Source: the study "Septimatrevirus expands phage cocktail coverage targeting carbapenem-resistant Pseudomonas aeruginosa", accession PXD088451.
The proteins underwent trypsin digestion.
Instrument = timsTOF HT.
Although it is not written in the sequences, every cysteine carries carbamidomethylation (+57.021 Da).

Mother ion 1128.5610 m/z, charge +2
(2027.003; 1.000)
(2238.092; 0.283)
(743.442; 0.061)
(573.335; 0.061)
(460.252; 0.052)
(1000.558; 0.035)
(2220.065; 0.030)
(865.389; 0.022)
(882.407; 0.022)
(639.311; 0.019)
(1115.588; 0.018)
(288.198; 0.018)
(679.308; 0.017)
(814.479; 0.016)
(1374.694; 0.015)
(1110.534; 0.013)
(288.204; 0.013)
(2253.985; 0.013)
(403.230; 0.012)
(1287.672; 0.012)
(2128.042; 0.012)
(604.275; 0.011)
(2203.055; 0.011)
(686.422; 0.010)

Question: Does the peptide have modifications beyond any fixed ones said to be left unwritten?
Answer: Nope.

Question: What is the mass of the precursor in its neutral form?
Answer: Neutral mass = 2 × (m/z − 1.00728) = 2255.107 Da.

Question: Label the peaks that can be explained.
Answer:
y2: 288.20
y3: 403.23
y4: 460.25
y5: 573.34
y6: 686.42
y7: 743.44
y8: 814.48
y9: 1000.56
y10: 1115.59
y12: 1287.67
y13: 1374.69
y19: 2027.00
y20: 2128.04
b6: 639.31
b8: 882.41
b7-NH3: 679.31
b8-NH3: 865.39

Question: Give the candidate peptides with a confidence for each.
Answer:
#1 QTPPSQGWSTADWAGIIGDIR (0.99)

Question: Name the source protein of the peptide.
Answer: Capsid and scaffold protein (A0A6M4B771, Pseudomonas phage), residues 220 to 240.

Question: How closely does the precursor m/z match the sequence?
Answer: m/z calculated: 1128.5558. Resulting error: +4.6 ppm.